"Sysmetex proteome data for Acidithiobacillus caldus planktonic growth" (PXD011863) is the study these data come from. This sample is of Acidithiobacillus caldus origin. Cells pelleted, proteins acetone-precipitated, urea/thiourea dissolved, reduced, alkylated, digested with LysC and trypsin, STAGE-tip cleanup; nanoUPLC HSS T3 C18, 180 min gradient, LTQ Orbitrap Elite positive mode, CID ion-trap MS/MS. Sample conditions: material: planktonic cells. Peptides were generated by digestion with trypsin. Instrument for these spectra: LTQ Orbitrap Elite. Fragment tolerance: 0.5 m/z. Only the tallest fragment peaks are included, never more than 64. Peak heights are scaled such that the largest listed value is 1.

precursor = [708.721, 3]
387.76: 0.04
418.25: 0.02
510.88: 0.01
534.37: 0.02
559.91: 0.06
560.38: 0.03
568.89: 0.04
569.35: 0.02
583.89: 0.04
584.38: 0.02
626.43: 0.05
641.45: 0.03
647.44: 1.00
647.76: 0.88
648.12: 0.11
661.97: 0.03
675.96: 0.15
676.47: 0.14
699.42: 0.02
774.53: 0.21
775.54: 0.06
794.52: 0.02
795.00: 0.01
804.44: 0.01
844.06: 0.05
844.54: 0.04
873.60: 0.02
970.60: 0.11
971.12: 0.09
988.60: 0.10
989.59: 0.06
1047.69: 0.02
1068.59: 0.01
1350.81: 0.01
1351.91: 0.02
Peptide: IAPGVVERQSVDVPMQTGIK
Probability correct: 0.90
Alternatives: none close
Chemical formula: C92H158N26O29S; Intensity explained: 54%; Cleavages seen: 5 of 19; Protein: ATP synthase subunit alpha (atpA, A0A1E7YX58); Observed mass: 2123.141 Da
Peak annotations: 387.76 -> y7^2 | 559.91 -> b11-H2O^2 | 568.89 -> b11^2 | 626.43 -> b12^2 | 647.44 -> y18^3 | 675.96 -> b13^2 | 774.53 -> y7 | 775.54 -> y7+i | 844.06 -> y15^2 | 873.60 -> y8 | 970.60 -> y18^2 or y9-H2O | 988.60 -> y9 | 1350.81 -> b13